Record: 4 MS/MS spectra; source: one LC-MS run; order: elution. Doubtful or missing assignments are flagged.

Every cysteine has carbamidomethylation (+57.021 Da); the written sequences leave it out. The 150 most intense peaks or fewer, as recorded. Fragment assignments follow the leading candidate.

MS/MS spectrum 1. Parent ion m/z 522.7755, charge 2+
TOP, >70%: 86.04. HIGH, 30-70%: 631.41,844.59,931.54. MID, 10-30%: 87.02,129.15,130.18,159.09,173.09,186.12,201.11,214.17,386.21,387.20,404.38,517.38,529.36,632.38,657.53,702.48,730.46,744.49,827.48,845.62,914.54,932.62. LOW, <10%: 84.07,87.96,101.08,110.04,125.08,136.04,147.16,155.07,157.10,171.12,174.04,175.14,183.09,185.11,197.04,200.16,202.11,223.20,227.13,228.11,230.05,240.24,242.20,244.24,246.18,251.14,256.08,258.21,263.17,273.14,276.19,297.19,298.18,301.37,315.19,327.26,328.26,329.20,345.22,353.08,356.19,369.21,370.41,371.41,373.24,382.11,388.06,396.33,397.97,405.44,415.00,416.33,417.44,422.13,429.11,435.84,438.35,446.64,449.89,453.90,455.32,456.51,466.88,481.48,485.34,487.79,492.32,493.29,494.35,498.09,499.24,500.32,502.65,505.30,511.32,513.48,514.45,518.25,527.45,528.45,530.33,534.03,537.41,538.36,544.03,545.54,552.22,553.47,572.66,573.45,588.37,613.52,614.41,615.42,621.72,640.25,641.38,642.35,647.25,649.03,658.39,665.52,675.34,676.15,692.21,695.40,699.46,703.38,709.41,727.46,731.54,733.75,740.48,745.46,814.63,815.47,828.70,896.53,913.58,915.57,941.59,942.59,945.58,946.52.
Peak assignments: no assignments
Best candidate: not identified
Neutral mass: 1043.536 Da

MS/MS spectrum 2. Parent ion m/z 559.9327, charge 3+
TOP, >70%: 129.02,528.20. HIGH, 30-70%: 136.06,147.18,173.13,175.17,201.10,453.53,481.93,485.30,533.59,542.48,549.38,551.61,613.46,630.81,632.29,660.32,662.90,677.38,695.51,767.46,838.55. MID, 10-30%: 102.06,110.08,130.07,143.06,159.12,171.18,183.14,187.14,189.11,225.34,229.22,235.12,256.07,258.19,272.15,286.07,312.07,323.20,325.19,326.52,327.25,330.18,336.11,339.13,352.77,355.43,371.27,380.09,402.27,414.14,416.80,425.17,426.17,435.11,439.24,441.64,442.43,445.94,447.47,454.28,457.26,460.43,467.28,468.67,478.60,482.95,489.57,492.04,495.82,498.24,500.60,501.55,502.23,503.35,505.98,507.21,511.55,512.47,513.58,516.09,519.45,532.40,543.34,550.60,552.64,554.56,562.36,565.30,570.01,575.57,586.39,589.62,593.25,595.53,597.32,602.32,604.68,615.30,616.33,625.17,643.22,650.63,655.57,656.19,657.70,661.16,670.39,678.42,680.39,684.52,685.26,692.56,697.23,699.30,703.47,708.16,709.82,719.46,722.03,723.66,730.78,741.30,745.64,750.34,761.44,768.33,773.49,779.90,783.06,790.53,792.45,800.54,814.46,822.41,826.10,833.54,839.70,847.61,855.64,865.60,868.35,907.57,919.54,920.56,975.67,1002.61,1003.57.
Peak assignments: no assignments
Best candidate: no peptide assigned
Neutral mass: 1676.776 Da

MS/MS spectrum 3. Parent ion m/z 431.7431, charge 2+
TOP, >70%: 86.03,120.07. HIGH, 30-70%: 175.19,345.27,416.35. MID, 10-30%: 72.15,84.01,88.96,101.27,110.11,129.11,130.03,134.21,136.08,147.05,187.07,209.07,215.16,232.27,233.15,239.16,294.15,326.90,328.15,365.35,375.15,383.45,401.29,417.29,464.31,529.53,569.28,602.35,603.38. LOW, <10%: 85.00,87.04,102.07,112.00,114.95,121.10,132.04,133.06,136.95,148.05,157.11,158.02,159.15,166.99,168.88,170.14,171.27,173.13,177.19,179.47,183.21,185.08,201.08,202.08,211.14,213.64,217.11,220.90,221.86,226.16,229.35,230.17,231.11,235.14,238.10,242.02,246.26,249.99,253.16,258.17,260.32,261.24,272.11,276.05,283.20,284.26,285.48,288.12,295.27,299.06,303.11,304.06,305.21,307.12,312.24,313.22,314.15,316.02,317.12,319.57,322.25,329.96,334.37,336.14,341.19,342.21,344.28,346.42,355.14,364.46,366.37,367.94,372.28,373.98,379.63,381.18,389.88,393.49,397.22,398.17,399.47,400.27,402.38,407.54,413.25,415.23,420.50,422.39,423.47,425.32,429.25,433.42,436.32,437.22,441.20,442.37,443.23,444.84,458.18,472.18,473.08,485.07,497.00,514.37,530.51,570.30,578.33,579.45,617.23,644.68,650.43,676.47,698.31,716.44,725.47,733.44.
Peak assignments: 86.03: Imm-L/I, 120.07: Imm-F, 159.15: a2, 175.19: y1, 187.07: b2, 215.16: y2-NH3, 232.27: y2, 345.27: y3, 416.35: y4, 417.29: y4 M+1, 429.25: b4-H2O, 529.53: y5, 530.51: y5 M+1, 676.47: y6, 716.44: y7-NH3
Best candidate: EGFLAIGR (confidence 95%)
Monoisotopic mass: 861.4709 Da; Error: +0.9 ppm; Matched intensity: 31%; From protein: Transmembrane protein (TGME49_314460, S8ETZ1); Neutral mass: 861.472 Da

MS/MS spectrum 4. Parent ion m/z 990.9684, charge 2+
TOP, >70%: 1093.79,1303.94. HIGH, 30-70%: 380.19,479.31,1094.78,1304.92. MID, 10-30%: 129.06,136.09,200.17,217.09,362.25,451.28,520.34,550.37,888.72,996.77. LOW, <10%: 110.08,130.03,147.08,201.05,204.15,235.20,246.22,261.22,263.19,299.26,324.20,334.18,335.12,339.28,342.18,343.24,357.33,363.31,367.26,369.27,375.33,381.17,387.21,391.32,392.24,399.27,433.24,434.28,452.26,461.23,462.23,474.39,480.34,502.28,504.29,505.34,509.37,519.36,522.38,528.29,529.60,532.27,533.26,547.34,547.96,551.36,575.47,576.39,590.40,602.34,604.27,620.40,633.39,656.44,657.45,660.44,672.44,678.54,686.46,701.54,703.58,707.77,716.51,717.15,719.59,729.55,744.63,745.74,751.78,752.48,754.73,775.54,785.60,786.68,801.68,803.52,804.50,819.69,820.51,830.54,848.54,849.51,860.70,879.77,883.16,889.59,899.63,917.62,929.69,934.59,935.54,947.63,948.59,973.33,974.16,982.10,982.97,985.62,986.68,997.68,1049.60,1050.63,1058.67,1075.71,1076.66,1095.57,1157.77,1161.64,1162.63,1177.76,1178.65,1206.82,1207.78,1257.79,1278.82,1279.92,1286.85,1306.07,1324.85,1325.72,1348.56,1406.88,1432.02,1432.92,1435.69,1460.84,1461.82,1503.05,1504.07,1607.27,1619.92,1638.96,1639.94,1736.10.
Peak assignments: no assignments
Best candidate: no peptide assigned
Neutral mass: 1979.922 Da

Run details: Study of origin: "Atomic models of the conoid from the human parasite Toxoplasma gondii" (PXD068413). The sample was obtained from Toxoplasma gondii. Cryo-EM structures of the Toxoplasma gondii conoid complexes were determined and conoid proteins identified. Proteomics of isolated conoid preparations (gel-separated, pooled sections) supported protein identification; a single run is deposited. Cleavage enzyme: trypsin. MS used: Orbitrap Eclipse. MS2 resolution: low (0.5 m/z tolerance).